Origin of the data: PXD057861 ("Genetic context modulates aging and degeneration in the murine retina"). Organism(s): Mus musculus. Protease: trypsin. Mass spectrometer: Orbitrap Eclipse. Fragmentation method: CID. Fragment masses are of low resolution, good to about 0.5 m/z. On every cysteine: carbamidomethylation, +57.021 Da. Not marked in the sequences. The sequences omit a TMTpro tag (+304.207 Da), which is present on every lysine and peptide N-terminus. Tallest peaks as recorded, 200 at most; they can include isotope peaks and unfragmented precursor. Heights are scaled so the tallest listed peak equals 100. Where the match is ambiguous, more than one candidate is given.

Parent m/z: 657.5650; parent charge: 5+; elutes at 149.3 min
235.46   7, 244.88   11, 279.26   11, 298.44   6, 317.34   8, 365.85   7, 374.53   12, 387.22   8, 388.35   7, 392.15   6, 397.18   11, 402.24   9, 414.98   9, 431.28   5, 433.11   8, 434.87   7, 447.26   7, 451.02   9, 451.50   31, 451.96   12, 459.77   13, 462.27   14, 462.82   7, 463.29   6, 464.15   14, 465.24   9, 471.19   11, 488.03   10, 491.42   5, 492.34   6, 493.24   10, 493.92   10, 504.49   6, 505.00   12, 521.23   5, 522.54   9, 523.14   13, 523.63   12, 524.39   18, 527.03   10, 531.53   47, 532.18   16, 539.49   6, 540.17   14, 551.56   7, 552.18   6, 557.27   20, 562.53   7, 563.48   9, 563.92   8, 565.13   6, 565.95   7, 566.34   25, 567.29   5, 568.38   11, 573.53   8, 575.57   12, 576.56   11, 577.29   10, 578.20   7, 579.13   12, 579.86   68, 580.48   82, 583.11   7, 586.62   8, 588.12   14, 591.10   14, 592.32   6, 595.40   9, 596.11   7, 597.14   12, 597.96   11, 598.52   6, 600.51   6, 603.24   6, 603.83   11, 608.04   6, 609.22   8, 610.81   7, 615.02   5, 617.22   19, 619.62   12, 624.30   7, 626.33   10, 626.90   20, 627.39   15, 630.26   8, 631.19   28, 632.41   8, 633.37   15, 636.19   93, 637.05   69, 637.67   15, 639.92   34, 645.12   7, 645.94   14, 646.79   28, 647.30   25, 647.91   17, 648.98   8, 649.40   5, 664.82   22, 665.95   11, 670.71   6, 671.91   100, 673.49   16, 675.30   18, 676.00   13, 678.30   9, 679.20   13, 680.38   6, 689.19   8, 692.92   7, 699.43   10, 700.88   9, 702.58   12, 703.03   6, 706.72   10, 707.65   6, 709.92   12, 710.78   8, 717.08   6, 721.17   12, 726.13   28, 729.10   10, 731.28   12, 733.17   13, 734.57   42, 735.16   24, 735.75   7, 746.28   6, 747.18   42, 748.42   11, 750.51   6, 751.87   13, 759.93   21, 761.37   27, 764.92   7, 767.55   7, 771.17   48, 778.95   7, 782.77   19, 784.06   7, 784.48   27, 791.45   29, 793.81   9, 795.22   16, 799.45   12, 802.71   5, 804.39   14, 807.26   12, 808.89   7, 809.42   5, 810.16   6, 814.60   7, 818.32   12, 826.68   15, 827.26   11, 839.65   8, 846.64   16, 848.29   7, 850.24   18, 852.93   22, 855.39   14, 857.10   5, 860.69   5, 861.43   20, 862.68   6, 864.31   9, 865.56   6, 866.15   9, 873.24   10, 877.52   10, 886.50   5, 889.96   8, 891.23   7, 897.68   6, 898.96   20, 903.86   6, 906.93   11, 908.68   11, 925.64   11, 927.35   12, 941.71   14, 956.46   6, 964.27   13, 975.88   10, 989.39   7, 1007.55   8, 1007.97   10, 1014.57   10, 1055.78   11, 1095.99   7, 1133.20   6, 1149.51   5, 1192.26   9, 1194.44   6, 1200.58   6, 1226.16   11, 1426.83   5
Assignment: SLQDIIAILGMDELSEEDKLTVSR
Assignment confidence: 99%
Chemical formula: C130[13C]14H245N31[15N]4O48S | Share of listed intensity explained: 14% | Bond coverage: 10 of 23 | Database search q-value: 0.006 | Organism: Mus musculus | Precursor neutral mass: 3282.789 Da
Explained peaks:
462.27 y4
734.57 y10^2+
855.39 y12^2+
671.91 y15^3+
747.18 y17^3+
771.17 y18^3+
392.15 b1
633.37 b3
861.43 b5
579.86 b8^2+